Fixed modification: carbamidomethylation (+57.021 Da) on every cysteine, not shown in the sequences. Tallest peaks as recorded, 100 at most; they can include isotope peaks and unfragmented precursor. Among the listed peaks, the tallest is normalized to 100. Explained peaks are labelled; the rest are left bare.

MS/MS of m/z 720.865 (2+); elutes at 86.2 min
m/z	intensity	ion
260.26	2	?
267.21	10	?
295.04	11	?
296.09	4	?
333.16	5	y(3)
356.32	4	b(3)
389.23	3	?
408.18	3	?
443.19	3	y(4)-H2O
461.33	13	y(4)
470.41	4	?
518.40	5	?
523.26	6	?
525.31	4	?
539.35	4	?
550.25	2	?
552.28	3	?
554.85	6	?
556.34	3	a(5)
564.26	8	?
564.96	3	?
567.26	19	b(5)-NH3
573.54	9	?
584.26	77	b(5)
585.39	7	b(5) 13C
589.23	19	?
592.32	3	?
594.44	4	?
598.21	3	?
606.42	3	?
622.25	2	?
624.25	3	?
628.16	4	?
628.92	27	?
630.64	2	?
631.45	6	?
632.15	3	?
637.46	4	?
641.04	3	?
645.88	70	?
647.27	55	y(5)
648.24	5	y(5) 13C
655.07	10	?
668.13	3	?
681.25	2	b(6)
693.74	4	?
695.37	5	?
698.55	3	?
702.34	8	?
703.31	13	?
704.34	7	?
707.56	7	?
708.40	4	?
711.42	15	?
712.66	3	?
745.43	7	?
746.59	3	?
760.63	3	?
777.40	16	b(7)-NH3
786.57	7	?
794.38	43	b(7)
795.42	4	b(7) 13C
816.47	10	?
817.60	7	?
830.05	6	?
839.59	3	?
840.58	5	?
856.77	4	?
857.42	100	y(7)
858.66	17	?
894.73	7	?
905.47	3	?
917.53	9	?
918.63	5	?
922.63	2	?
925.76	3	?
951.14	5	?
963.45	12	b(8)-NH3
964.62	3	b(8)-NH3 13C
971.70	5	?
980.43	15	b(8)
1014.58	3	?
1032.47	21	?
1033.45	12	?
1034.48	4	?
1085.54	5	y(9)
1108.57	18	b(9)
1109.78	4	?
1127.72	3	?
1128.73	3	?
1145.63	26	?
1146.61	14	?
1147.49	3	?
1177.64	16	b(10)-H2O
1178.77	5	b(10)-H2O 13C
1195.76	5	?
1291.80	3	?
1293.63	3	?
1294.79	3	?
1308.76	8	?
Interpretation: NLQNNPIWQSIN - almost certain, 99%
Modified residues: none | Elemental formula: C63H97N19O20 | Monoisotopic mass: 1439.7157 Da | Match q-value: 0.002 | From protein: Iron complex transport system substrate-binding protein (HNR31_001418, A0A7V9Z5X2) | Protein positions: 283-294 | Neutral mass: 1439.715 Da

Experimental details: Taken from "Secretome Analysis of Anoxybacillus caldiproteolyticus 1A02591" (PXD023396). The sample derives from Thermaerobacillus caldiproteolyticus. Secreted proteases of a thermophilic deep-sea hydrothermal vent bacterium were surveyed to understand its role in organic nitrogen degradation. The strain was grown in casein medium and the culture supernatant proteome was analysed in a single run. Conditions of this sample: strain: 1A02591; material: culture supernatant (secretome); medium: casein medium (0.3% casein, 0.2% yeast extract, artificial seawater, pH 7.5); time: 12 h growth at 55°C; extract: TCA/acetone precipitated proteins, trypsin digest; genome: JAEILW000000000. enzyme=trypsin. The measurements used LTQ Orbitrap Elite as the mass spectrometer and CID for fragmentation. MS2 resolution: low (0.5 m/z tolerance).